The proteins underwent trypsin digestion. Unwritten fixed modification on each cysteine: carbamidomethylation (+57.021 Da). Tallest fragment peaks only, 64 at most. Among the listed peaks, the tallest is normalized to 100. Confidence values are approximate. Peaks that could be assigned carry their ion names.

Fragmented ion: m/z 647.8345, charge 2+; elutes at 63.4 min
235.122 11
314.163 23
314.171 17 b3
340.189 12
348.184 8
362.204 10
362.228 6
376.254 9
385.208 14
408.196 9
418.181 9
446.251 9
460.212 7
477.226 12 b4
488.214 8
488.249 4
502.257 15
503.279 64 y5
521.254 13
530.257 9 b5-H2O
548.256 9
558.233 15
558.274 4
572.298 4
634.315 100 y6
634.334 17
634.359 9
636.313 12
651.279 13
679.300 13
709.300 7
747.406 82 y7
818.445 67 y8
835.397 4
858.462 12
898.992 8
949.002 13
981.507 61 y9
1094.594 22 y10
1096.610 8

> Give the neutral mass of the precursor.
Computed: 1293.654 Da. Method: (m/z − 1.00728) × 2.

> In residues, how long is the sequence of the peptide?
12 residues.

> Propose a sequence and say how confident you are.
AEIYAIMGDLAK
Probability: 99%

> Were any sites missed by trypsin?
No missed sites.

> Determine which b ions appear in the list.
b3 and b4.

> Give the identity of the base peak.
Peak at m/z 634.315, assigned y6: the last 6 residues (MGDLAK), charge 1+.